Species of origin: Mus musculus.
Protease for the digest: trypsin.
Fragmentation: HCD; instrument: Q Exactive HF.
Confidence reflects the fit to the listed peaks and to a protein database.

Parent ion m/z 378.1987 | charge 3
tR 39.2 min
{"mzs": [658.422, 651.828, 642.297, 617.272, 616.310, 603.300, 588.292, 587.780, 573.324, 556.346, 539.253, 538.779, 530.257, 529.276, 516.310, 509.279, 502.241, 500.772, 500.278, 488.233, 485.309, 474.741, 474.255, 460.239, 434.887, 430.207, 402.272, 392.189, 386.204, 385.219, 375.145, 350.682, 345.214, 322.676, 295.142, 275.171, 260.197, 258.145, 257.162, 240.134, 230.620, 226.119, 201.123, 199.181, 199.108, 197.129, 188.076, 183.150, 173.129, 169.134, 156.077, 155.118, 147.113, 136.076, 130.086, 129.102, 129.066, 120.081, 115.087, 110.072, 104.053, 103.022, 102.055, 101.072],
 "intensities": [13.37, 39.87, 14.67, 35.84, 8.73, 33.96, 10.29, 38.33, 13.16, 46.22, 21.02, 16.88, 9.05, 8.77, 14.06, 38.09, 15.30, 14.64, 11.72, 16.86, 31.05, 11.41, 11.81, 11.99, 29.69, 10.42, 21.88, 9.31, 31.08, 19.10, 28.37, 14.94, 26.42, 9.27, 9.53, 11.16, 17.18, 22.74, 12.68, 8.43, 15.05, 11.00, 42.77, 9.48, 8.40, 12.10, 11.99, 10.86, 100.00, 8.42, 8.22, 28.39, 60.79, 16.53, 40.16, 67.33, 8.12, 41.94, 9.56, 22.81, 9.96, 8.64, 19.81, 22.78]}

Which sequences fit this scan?
N[+0.9840]CRLELQQK
Reliability: 0.99
Close rivals: n/a

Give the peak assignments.
147.11 is y_1; 275.17 is y_2; 516.31 is y_4; 509.28 is y_8++; 375.15 is b_3; 188.08 is b_3++; 488.23 is b_4; 617.27 is b_5; 129.10 is y_1-H2O; 130.09 is y_1-NH3; 257.16 is y_2-H2O; 258.15 is y_2-NH3; 385.22 is y_3-H2O; 386.20 is y_3-NH3; 500.28 is y_8-H2O++; 502.24 is internal CRLE; 101.07 is immonium Q; 102.06 is immonium E